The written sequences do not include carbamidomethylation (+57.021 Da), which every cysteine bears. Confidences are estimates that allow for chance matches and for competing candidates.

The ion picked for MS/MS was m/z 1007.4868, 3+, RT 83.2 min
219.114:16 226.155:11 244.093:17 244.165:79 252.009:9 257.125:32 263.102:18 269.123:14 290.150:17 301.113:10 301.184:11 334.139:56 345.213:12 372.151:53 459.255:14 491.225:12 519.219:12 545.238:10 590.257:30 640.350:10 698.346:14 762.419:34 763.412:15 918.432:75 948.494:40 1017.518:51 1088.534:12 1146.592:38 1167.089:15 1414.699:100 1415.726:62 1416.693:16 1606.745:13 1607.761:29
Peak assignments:
244.165: y_2 +PK
345.213: y_3 +T
459.255: y_4 +N
762.419: y_7 +GFV
948.494: y_8 +W
1146.592: y_10 +PT
1414.699: y_13 +PGN
257.125: b_3 +AGQ
372.151: b_4 +D
519.219: b_5 +F
590.257: b_6 +A
1606.745: b_15
226.155: y_2-H2O
491.225: a_5
219.114: int FA
244.093: int QD
263.102: int DF
269.123: int PGN
301.113: int GQD
334.139: int DFA
Call: AGQDFAVGYSPERIDPGNPTWGFVNTPK (probable, 90%)
Chemical formula: C137H198N36O42
Calculated mass: 3019.4464 Da
Error: -2.6 ppm
Matched intensity: 64%
Cleavages seen: 11 of 27
Observed mass: 3019.439 Da

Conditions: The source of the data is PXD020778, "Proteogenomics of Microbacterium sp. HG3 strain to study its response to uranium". Sampled organism(s): Microbacterium sp. The proteins had been digested by trypsin. Spectra were acquired on Q Exactive HF.